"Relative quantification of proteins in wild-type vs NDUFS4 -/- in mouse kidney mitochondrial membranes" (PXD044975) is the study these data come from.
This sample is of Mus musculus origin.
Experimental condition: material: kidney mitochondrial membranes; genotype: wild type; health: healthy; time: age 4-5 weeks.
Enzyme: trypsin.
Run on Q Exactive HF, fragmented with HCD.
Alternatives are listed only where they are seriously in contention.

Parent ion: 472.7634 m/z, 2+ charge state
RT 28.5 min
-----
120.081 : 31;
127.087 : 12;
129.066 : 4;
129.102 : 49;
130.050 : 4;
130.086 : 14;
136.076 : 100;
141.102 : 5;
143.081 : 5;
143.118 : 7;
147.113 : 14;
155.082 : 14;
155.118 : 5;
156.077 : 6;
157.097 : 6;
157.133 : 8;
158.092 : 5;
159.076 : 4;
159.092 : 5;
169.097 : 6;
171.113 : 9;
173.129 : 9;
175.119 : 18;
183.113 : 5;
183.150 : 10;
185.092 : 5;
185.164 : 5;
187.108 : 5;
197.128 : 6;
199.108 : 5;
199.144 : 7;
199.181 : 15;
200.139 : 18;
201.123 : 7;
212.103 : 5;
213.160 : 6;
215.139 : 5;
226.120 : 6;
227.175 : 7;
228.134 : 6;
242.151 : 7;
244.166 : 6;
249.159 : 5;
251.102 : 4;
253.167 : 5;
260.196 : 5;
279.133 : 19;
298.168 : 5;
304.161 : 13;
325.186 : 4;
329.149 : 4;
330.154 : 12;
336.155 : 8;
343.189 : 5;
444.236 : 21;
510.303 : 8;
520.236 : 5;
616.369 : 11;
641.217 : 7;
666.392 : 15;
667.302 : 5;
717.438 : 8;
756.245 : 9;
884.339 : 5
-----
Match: KGPNIVGPY
Match probability: 45%
Matched peaks:
136.076,Y immonium
169.097,b2-17
279.133,y2
325.186,b7-17^2
336.155,y3
510.303,b5
666.392,b7